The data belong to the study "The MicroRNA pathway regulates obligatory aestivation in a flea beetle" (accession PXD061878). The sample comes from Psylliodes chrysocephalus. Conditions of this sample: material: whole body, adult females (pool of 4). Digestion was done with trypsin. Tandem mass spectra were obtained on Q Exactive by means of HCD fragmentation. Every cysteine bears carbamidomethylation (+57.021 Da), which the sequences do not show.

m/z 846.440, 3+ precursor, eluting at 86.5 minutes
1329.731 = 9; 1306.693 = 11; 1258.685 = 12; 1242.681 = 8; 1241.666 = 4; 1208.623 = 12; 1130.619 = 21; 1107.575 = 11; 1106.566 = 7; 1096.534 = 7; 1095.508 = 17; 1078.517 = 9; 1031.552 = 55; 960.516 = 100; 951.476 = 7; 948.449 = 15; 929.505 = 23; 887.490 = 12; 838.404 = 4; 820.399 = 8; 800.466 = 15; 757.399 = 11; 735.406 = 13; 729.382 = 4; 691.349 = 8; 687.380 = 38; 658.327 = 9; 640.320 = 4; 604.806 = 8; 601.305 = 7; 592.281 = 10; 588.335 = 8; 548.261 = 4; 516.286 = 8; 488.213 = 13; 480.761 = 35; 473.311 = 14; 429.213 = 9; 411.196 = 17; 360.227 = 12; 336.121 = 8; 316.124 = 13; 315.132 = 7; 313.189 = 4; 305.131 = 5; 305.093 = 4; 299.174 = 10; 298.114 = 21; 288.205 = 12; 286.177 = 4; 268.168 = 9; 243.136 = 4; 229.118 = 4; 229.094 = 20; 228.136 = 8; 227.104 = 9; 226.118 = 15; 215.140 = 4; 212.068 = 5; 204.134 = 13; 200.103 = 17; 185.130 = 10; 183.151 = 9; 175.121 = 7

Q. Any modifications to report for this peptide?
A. None.

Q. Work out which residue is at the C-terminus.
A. It is lysine (K).

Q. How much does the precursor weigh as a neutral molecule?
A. The calculation (m/z − 1.00728) × 3 returns 2536.298 Da.

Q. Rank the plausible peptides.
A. NNSLYVEQFLAQVAPQFDLGVGK
Confidence: 99%

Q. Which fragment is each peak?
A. int LA at 185.13, int AQ at 200.10, y2+ at 204.13, b2-NH3+ at 212.07, int PQ at 226.12, int QV at 228.14, b2+ at 229.09, int VE at 229.12, int VAP at 268.17, y3-NH3+ at 286.18, b3-H2O+ at 298.11, int AQV at 299.17, int LAQ at 313.19, b3+ at 316.12, y4+ at 360.23, b4-H2O+ at 411.20, b4+ at 429.21, y5+ at 473.31, y9++ at 480.76, y10++ at 516.29, y6+ at 588.34, b5+ at 592.28, int PQFDL at 601.31, int PQFDLG at 658.33, b6+ at 691.35, y7+ at 735.41, b7+ at 820.40, b8+ at 948.45, y9+ at 960.52, y10+ at 1031.55, b9+ at 1095.51, y11+ at 1130.62, b10+ at 1208.62, y12-NH3+ at 1241.67, y12+ at 1258.69, y13+ at 1329.73

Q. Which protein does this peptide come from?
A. Tudor domain-containing protein (PSYICH_LOCUS5422, A0A9P0CR83), residues 30 to 52.

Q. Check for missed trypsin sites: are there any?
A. Zero missed sites.

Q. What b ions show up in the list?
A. b2, b3, b4, b5, b6, b7, b8, b9 and b10.